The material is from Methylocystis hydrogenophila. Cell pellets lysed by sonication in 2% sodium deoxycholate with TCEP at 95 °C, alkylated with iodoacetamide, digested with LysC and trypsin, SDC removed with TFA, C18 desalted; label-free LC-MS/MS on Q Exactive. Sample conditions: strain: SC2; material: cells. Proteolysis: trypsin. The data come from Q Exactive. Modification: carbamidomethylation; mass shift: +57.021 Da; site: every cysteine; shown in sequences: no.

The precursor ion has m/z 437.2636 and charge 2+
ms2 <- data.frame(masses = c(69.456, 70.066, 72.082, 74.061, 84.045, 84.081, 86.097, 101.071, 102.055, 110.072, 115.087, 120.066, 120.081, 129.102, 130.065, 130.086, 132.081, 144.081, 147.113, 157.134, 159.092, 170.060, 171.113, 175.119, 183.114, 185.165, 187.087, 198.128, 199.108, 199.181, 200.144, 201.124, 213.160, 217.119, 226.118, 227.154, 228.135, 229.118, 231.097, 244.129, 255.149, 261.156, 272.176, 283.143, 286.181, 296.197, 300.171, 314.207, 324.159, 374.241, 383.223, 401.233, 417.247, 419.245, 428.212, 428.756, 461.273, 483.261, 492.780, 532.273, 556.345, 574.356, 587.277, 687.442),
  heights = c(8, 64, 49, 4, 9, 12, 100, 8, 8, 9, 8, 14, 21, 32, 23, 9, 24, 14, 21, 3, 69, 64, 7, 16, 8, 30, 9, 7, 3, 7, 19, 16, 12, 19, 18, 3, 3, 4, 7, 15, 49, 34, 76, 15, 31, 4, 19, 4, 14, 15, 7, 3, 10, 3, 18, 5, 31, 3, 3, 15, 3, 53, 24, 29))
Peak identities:
147.11  y(1) +K
261.16  y(2) +N
374.24  y(3) +L
461.27  y(4) +S
574.36  y(5) +L
687.44  y(6) +L
300.17  b(2) +WL
129.10  y(1)-H2O
130.09  y(1)-NH3
244.13  y(2)-NH3
556.35  y(5)-H2O
272.18  a(2)
428.76  parent-NH3^2
296.20  int(LLS-H2O)
314.21  int(LLS)
84.08  immonium K-NH3
86.10  immonium L/I
159.09  immonium W
Candidate peptides:
* WLLSLNK | 0.99
Monoisotopic mass: 872.5120 Da
Intensity explained: 43%
Backbone bonds with an ion: 6 of 6
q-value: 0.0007
From protein: Nitrous-oxide reductase (nosZ, A0A9W6GZE9)
Residues: 452-458
Measured neutral mass: 872.513 Da
Residues the ladder does not order: none